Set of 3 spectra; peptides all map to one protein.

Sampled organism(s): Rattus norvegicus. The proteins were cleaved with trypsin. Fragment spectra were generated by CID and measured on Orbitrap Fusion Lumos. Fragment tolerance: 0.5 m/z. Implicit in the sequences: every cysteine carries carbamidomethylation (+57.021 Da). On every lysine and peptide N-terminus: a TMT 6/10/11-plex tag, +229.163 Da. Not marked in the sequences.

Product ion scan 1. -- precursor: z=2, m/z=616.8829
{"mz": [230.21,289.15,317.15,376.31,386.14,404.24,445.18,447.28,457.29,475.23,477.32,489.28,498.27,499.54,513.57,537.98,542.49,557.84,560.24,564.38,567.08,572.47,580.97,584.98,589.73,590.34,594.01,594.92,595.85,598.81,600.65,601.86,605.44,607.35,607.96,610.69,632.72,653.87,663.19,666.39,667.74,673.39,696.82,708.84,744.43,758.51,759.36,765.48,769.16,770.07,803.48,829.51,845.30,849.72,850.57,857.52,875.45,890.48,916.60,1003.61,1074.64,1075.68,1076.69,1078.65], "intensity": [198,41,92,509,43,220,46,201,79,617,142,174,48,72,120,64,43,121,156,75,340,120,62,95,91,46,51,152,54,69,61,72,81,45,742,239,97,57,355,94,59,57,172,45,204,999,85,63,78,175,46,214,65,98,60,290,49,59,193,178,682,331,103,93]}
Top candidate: SSAPTAIK, probability 99%
Fragment ions: y(5) (758.51) | precursor-H2O++ (607.96) | b(3) (475.23) | y(1) (376.31) | b(7) (857.52) | b(2) (404.24) | y(6) (829.51) | b(6) (744.43) | a(3) (447.28) | y(7) (916.60) | y(2) (489.28) | b(4) (572.47) | b(1) (317.15) | y(5) 13C (759.36) | b(3)-H2O (457.29) | b(5) (673.39) | b(2)-H2O (386.14) | y(3)-H2O (542.49) | a(1) (289.15)

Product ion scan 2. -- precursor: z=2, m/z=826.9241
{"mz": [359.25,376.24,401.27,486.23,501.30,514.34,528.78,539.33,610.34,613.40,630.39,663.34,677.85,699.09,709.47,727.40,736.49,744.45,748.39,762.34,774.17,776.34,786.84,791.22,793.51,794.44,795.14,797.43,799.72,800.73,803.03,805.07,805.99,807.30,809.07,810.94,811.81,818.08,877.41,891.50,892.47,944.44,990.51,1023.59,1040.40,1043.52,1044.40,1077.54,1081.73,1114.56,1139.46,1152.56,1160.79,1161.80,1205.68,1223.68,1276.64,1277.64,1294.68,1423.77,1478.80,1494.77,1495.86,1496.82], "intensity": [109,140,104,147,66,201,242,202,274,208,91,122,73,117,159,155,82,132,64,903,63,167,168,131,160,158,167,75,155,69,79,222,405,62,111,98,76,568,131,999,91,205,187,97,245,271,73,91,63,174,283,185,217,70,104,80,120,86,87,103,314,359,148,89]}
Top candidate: GNIVYDVSGAASDR, probability 99%
Fragment ions: b(6) (891.50) | y(8) (762.34) | precursor-H2O++ (818.08) | b(13) (1478.80) | y(11) (1139.46) | y(10) (1040.40) | b(4) (613.40) | b(3) (514.34) | b(7) (990.51) | b(5) (776.34) | a(3) (486.23) | y(9) (877.41) | y(7) (663.34) | b(11) (1276.64) | b(2) (401.27) | b(10) (1205.68) | b(6) 13C (892.47) | b(8) (1077.54) | b(11) 13C (1277.64) | y(5)-H2O (501.30) | a(5) (748.39)

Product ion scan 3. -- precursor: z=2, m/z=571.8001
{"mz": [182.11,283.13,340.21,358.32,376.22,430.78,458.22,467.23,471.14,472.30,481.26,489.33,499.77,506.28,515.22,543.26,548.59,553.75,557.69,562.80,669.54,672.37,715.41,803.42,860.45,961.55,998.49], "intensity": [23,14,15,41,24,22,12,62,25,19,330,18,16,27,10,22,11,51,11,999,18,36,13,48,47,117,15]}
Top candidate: LVTEMGTY, probability 99%
Fragment ions: precursor-H2O++ (562.80) | b(7) (961.55) | b(5) (803.42) | b(6) (860.45) | b(4) (672.37) | y(4) (471.14) | y(1) (182.11) | b(3) (543.26) | y(3) (340.21) | y(2) (283.13)

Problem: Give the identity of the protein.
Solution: Coatomer subunit beta (Copb1, P23514).

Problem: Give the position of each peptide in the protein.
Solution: SSAPTAIK (272-279), LVTEMGTY (514-521), GNIVYDVSGAASDR (801-814).

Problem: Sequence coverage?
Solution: 30 of 953 residues (3%).